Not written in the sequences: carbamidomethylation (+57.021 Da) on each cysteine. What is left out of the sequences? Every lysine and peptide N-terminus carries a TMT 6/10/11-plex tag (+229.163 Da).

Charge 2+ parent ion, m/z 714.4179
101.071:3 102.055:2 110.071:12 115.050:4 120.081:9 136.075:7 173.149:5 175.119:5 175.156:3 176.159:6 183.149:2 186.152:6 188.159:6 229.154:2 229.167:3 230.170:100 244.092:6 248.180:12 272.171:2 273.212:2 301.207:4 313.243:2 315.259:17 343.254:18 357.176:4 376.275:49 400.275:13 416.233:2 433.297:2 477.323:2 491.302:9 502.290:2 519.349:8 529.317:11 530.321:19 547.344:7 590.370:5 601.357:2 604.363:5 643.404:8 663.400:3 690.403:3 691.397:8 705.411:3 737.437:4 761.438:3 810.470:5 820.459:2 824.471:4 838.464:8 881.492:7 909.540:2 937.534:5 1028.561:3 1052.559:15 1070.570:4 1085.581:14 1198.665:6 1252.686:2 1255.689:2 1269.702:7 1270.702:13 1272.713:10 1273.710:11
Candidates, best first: {"LGFGSFVDK": "85%", "IGFGSFVDK": "10%"}
These differ only by I and L, which have the same mass.
PTMs: only the fixed ones
Precursor mass error: -0.9 ppm
Intensity explained: 61%
Neutral mass: 1426.821 Da
Assigned peaks (top candidate): {"120.081": "F immonium", "230.170": "intact tag", "315.259": "a1", "343.254": "b1", "376.275": "y1", "400.275": "b2", "491.302": "y2", "519.349": "a3", "547.344": "b3", "590.370": "y3", "604.363": "b4", "663.400": "a5", "691.397": "b5", "705.411": "parent-H2O²⁺", "737.437": "y4", "810.470": "a6", "820.459": "b6-H2O", "824.471": "y5", "838.464": "b6", "881.492": "y6", "909.540": "a7", "937.534": "b7", "1028.561": "y7", "1052.559": "b8", "1085.581": "y8"}

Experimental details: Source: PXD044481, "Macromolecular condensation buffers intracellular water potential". Species sampled: Mus musculus. Lysis in urea, Lys-C/trypsin digestion, TMT10plex labelling, pooled, basic pH reverse-phase fractionation into 18 fractions, nanoLC-MS/MS on Q Exactive Plus, data-dependent acquisition. Recorded for this sample: material: primary lung fibroblasts; tmt channels: control, hypoosmotic, hyperosmotic, low temperature, high temperature (duplicates) mixed in one run. enzyme=trypsin. For these spectra the fragmentation method was HCD.